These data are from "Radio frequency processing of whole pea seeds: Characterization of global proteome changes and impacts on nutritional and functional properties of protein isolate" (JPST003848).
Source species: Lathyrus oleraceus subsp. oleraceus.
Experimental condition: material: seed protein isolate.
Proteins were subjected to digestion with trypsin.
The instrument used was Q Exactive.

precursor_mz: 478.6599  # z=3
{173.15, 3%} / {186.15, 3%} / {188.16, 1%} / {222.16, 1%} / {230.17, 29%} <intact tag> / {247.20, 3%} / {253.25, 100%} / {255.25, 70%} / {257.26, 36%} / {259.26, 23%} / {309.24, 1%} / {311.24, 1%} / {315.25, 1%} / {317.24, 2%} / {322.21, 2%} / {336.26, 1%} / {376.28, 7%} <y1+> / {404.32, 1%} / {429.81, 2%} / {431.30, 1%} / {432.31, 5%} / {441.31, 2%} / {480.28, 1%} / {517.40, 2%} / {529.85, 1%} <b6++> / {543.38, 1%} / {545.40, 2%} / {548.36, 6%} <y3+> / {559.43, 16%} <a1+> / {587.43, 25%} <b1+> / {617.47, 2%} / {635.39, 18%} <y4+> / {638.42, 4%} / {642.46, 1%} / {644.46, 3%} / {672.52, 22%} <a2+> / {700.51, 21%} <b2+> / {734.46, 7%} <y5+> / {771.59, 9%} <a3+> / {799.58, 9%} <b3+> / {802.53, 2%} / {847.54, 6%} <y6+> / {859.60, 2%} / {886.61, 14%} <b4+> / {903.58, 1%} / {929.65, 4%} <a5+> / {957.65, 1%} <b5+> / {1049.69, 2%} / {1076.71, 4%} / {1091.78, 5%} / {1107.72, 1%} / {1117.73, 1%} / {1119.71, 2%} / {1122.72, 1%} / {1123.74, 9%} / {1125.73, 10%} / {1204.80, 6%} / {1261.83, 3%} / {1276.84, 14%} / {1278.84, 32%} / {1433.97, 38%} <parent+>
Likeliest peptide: [+229.1629]-K[+229.1629]LVSATK[+229.1629]
Confidence in the match: secure, 99%
Share of listed intensity explained: 39%
Bonds covered: 6 of 6
Neutral mass: 1432.958 Da
Order not shown by the fragments: none